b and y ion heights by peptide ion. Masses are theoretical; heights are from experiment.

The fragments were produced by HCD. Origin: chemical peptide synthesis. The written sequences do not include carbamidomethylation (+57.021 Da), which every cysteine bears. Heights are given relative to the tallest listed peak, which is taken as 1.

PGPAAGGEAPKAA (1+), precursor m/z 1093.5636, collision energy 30
1004.5160, 0.26 (b12)
996.5109, 0.14 (y12)
939.4894, 0.26 (y11)
933.4789, 0.11 (b11)
708.3311, 1.00 (b9)
700.3624, 0.25 (y8)
637.2940, 0.57 (b8)
508.2514, 0.30 (b7)
394.2085, 0.23 (b5)
386.2398, 0.17 (y4)
323.1714, 0.22 (b4)

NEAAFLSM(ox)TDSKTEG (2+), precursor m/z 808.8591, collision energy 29
1373.6254, 0.10 (y13)
1302.5883, 0.19 (y12)
1231.5511, 0.30 (y11)
1096.4615, 0.02 (b10)
1084.4827, 0.33 (y10)
971.3986, 0.48 (y9)
884.3666, 0.11 (y8)
880.3869, 0.04 (b8)
737.3312, 0.14 (y7)
733.3515, 0.04 (b7)
687.3163, 0.02 (y13++)
646.3195, 0.09 (b6)
636.2835, 0.09 (y6)
616.2792, 0.02 (y11++)
533.2354, 0.18 (b5)
521.2566, 0.17 (y5)
434.2245, 0.11 (y4)
386.1670, 0.59 (b4)
315.1299, 1.00 (b3)
306.1296, 0.07 (y3)
244.0928, 0.96 (b2)
205.0819, 0.03 (y2)

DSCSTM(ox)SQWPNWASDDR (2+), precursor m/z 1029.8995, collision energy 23
1696.7020, 0.01 (y14)
1609.6699, 0.02 (y13)
1567.5940, 0.06 (b13)
1508.6223, 0.05 (y12)
1496.5569, 0.05 (b12)
1361.5869, 0.11 (y11)
1274.5549, 0.05 (y10)
1196.4347, 0.02 (b10)
1146.4963, 0.35 (y9)
1099.3820, 0.40 (b9)
960.4170, 1.00 (y8)
928.8700, 0.07 (y15++)
913.3026, 0.13 (b8)
863.3642, 0.04 (y7)
785.2440, 0.02 (b7)
749.3213, 0.08 (y6)
698.2120, 0.02 (b6)
563.2420, 0.19 (y5)
492.2049, 0.20 (y4)
405.1729, 0.02 (y3)
290.1459, 0.05 (y2)
175.1190, 0.02 (y1)

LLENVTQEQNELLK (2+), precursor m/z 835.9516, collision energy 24
1524.7904, 0.02 (b13)
1444.7278, 0.14 (y12)
1411.7063, 0.03 (b12)
1315.6852, 0.20 (y11)
1298.6223, 0.06 (b11)
1201.6423, 0.15 (y10)
1169.5797, 0.01 (b10)
1102.5739, 1.00 (y9)
1055.5367, 0.02 (b9)
1001.5262, 0.28 (y8)
927.4782, 0.04 (b8)
873.4677, 0.30 (y7)
798.4356, 0.06 (b7)
779.4096, 0.05 (y13++)
744.4250, 0.15 (y6)
722.8676, 0.16 (y12++)
670.3770, 0.07 (b6)
658.3463, 0.03 (y11++)
616.3665, 0.11 (y5)
601.3248, 0.01 (y10++)
569.3293, 0.33 (b5)
551.7906, 0.03 (y9++)
502.3235, 0.05 (y4)
470.2609, 0.15 (b4)
373.2809, 0.10 (y3)
356.2180, 0.13 (b3)
260.1969, 0.12 (y2)
227.1754, 0.29 (b2)
147.1128, 0.13 (y1)

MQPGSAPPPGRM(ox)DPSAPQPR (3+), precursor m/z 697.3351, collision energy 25
915.9494, 1.00 (y18++)
867.4319, 0.04 (y8)
838.9123, 0.04 (y16++)
795.3963, 0.05 (y15++)
759.8777, 0.36 (y14++)
752.4050, 0.08 (y7)
711.3513, 0.03 (y13++)
572.2497, 0.03 (b6)
260.1064, 0.23 (b2)

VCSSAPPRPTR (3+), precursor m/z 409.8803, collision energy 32
723.4260, 0.03 (y6)
626.3733, 0.02 (y5)
564.7826, 0.69 (y10++)
484.7672, 1.00 (y9++)
441.2512, 0.18 (y8++)
397.7352, 0.08 (y7++)
373.2194, 0.05 (y3)
362.2166, 0.20 (y6++)
313.6903, 0.02 (y5++)
260.1064, 0.06 (b2)
175.1190, 0.09 (y1)

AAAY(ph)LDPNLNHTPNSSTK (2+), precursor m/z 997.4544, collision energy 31
1537.7605, 0.04 (y14)
1424.6764, 0.19 (y13)
1361.5885, 0.05 (b12)
1309.6495, 1.00 (y12)
1260.5409, 0.08 (b11)
1212.5967, 0.03 (y11)
1098.5538, 0.09 (y10)
1009.4390, 0.08 (b9)
985.4697, 0.18 (y9)
926.4173, 0.10 (y16++)
890.8987, 0.04 (y15++)
871.4268, 0.15 (y8)
769.3839, 0.04 (y14++)
734.3679, 0.24 (y7)
712.8419, 0.04 (y13++)
685.2593, 0.49 (b6)
655.3284, 0.47 (y12++)
633.3203, 0.71 (y6)
570.2324, 0.15 (b5)
457.1483, 0.61 (b4)
422.2245, 0.10 (y4)
335.1925, 0.09 (y3)
248.1605, 0.10 (y2)
214.1186, 0.28 (b3)
147.1128, 0.04 (y1)
143.0815, 0.16 (b2)

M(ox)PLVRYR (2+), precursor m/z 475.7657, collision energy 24
803.4886, 0.10 (y6)
776.4124, 0.39 (b6)
706.4359, 0.13 (y5)
613.3490, 0.16 (b5)
593.3518, 0.19 (y4)
494.2834, 0.17 (y3)
457.2479, 0.09 (b4)
402.2480, 0.39 (y6++)
358.1795, 0.23 (b3)
353.7216, 0.39 (y5++)
338.1823, 0.15 (y2)
245.0954, 0.15 (b2)
175.1190, 1.00 (y1)

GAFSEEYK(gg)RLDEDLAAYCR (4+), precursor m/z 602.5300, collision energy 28
1182.5538, 0.01 (b9)
1066.4893, 0.02 (y16++)
1026.4528, 0.02 (b8)
1022.9733, 0.02 (y15++)
997.4407, 0.01 (y8)
958.4520, 0.03 (y14++)
955.4500, 0.02 (b16++)
919.9314, 0.11 (b15++)
893.9307, 0.03 (y13++)
884.4128, 0.26 (b14++)
827.8708, 0.61 (b13++)
812.3990, 0.03 (y12++)
784.3148, 0.02 (b7)
770.3574, 0.02 (b12++)
760.3514, 0.07 (y17+++)
753.3712, 0.03 (y6)
711.3286, 0.04 (y16+++)
705.8361, 0.06 (b11++)
691.3301, 0.03 (y11++)
648.3226, 0.02 (b10++)
640.2872, 0.47 (y5)
621.2515, 0.02 (b6)
569.2501, 1.00 (y4)
499.2240, 0.12 (y8++)
498.2129, 0.64 (y3)
492.2089, 0.02 (b5)
363.1663, 0.03 (b4)
335.1496, 0.17 (y2)
320.6472, 0.08 (y5++)
285.1287, 0.09 (y4++)
276.1343, 0.05 (b3)
249.6101, 0.08 (y3++)
175.1190, 0.04 (y1)
129.0659, 0.05 (b2)

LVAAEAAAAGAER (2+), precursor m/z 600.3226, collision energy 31
987.4854, 1.00 (y11)
916.4483, 0.41 (y10)
845.4112, 0.57 (y9)
716.3686, 0.69 (y8)
645.3315, 0.58 (y7)
626.3508, 0.04 (b7)
574.2944, 0.45 (y6)
555.3137, 0.06 (b6)
503.2572, 0.28 (y5)
484.2766, 0.06 (b5)
432.2201, 0.23 (y4)
355.2340, 0.12 (b4)
304.1616, 0.03 (y2)
284.1969, 0.40 (b3)
213.1598, 0.66 (b2)
175.1190, 0.05 (y1)

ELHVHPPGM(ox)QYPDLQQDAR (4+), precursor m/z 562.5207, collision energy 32
1305.6045, 0.05 (b11)
1142.5411, 0.06 (b10)
1014.4825, 0.06 (b9)
942.4639, 0.29 (y8)
867.4471, 0.02 (b8)
845.4112, 0.10 (y7)
816.3777, 0.05 (y14++)
815.8878, 0.03 (b14++)
759.3457, 0.44 (b13++)
730.3842, 0.18 (y6)
713.3729, 0.06 (b6)
653.3058, 0.47 (b11++)
617.3002, 0.64 (y5)
616.3202, 0.36 (b5)
571.7742, 0.76 (b10++)
507.7449, 0.28 (b9++)
489.2416, 1.00 (y4)
479.2613, 0.12 (b4)
471.7356, 0.08 (y8++)
434.2272, 0.05 (b8++)
381.5186, 0.01 (b10+++)
380.1928, 0.17 (b3)
365.6957, 0.03 (y6++)
361.1830, 0.34 (y3)
338.8324, 0.01 (b9+++)
309.1537, 0.04 (y5++)
246.1561, 0.92 (y2)
245.1244, 0.03 (y4++)
243.1339, 0.04 (b2)
175.1190, 0.18 (y1)